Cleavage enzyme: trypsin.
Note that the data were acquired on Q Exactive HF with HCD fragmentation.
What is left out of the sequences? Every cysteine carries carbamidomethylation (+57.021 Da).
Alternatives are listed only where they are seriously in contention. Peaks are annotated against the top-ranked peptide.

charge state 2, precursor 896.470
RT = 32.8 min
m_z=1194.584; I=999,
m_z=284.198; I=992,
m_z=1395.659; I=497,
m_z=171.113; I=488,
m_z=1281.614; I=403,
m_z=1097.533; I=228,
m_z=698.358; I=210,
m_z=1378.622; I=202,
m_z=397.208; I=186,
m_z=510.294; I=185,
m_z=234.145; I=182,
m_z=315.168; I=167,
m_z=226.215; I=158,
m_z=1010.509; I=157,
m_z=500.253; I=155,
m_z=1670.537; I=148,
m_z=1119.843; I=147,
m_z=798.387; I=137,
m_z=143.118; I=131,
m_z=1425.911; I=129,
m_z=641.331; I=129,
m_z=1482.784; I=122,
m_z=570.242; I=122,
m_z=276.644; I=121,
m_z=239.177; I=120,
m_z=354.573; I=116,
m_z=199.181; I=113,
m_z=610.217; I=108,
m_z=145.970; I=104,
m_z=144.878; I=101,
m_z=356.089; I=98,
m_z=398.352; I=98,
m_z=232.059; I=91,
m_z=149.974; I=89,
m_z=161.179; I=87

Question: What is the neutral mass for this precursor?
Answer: It comes to 1790.925 Da, via (m/z − 1.00728) × 2.

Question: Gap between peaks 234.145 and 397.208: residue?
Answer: Observed difference: 163.063. Matching residue: tyrosine (Y). Residue mass: 163.063.

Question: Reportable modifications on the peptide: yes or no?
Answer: No, there is none to report.

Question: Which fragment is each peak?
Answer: 234.145 y2 +SK | 397.208 y3 +Y | 510.294 y4 +I | 641.331 y5 +M | 698.358 y6 +G | 1097.533 y10 | 1194.584 y11 +P | 1281.614 y12 +S | 1395.659 y13 +N | 171.113 b2 +AV | 284.198 b3 +I | 1378.622 y13-NH3 | 143.118 a2 | 315.168 int INS | 500.253 int PTGMI

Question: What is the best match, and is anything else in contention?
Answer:
1. AVIINSPSNPTGMIYSK [very high, 99%]

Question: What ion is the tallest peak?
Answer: Peak at m/z 1194.584, assigned y11: the last 11 residues (PSNPTGMIYSK), charge 1+.

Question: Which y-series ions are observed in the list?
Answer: y2, y3, y4, y5, y6, y10, y11, y12 and y13.

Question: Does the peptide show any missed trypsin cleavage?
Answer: None were missed.